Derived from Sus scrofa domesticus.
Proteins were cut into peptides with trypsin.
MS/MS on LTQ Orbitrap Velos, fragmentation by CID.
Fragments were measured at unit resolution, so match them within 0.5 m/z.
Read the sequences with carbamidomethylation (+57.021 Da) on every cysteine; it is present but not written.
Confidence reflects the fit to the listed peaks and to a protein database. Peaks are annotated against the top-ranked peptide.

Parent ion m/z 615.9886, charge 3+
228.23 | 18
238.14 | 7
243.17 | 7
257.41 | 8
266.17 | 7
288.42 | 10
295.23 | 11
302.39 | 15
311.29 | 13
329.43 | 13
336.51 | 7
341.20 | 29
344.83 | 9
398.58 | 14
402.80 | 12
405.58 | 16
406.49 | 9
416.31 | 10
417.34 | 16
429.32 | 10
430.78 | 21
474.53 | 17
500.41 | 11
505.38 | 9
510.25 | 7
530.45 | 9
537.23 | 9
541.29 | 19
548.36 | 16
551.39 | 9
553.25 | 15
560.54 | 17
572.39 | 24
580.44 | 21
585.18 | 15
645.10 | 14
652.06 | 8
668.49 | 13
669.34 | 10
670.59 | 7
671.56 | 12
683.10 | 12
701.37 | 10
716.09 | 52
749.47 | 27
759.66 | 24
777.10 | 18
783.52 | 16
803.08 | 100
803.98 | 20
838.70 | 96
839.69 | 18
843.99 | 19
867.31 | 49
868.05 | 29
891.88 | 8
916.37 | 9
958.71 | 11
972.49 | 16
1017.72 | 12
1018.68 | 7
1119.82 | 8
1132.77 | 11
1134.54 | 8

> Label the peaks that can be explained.
341.20 is y3, 541.29 is y5, 783.52 is y7, 1017.72 is y9, 716.09 is y12^2, 759.66 is y13^2, 803.08 is y14^2, 838.70 is y15^2, 867.31 is y16^2, 416.31 is b5, 916.37 is b9, 266.17 is y2-18, 1018.68 is y9 13C

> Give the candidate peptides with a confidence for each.
LGASSWLNSFLELSGHK (very high)

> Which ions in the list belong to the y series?
y3, y5, y7, y9, y12, y13, y14, y15 and y16.